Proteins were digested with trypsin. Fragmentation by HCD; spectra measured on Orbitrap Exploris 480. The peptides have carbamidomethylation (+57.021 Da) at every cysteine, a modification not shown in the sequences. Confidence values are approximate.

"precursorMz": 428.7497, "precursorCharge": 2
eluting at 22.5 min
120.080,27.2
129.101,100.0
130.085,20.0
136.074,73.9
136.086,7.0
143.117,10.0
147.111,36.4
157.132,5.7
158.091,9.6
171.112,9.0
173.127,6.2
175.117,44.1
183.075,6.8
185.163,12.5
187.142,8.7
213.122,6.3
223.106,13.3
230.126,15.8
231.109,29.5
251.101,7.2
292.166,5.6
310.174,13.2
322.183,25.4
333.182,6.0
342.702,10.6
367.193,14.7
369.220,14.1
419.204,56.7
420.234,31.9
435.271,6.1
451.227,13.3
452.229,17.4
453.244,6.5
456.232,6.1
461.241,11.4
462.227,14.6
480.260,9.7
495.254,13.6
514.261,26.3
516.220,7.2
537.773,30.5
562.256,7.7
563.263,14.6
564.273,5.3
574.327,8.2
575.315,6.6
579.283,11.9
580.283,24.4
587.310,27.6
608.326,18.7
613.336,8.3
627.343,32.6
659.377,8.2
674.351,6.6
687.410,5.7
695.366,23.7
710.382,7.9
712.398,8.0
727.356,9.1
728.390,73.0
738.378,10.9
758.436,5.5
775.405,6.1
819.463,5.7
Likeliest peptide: KTLFGYK
Est. probability: 0.99
Mods: none; Monoisotopic mass: 855.4854 Da; Error: -0.7 ppm; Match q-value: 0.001
Fragment ions:
immonium F	120.08
y1-H2O	129.10
y1-NH3	130.09
immonium Y	136.07
y1	147.11
b2-NH3	213.12
y2	310.17
y3	367.19
prec-NH3(2+)	420.23
y4	514.26
y5	627.34
b6	710.38
y6	728.39